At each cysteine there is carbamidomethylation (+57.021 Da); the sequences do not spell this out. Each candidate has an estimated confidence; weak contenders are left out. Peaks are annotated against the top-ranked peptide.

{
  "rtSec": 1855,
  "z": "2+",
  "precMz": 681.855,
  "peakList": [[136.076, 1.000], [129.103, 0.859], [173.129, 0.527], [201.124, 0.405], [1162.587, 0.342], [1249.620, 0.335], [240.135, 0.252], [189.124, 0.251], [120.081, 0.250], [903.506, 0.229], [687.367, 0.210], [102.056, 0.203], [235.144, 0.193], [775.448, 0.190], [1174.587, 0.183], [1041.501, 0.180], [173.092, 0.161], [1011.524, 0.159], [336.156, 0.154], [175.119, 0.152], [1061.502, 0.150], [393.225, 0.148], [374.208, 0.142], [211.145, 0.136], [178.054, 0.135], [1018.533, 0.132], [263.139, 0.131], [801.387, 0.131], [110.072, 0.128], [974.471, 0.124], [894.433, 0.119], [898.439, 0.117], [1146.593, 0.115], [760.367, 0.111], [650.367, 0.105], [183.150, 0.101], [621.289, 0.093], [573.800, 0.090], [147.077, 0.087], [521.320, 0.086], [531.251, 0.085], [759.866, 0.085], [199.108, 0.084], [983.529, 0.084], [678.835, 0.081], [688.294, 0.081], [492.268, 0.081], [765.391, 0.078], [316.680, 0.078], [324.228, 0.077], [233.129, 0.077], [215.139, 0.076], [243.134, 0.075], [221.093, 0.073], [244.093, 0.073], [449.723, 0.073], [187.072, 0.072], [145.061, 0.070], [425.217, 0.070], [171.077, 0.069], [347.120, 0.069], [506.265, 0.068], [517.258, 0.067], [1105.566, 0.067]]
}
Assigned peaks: y_2 (189.124); y_7 (775.448); y_8 (903.506); y_9 (1018.533); y_10 (1105.566); y_11 (1162.587); y_12 (1249.620); b_2 (201.124); b_8 (801.387); b_9 (898.439); b_9 2+ (449.723); b_10 (1011.524); b_10 2+ (506.265); b_11 (1174.587); b_3-H2O (240.135); a_2 (173.129); a_10 (983.529); a_11 (1146.593); internal SG (145.061); internal PL-CO (183.150); internal PL (211.145); internal YV-CO (235.144); internal DQ (244.093); internal YV (263.139); internal SGSD (347.120); internal PLY (374.208); Imm-Y (136.076)
Top candidate: ISGSDQGRPLYVA (99%)
PTMs: none
Theoretical neutral mass: 1361.6939 Da
Bonds covered: 10 of 12
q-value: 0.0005
Observed mass: 1361.695 Da
Order not fixed by the main ion series: G7-R8, V12-A13

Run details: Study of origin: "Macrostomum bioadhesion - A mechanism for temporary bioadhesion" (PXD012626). organism=Macrostomum lignano. Sample conditions: strain: DV1; material: tail tissue; extract: deglycosylated. Protease for the digest: Lys-N. Spectra were acquired by HCD fragmentation; the instrument was Q Exactive.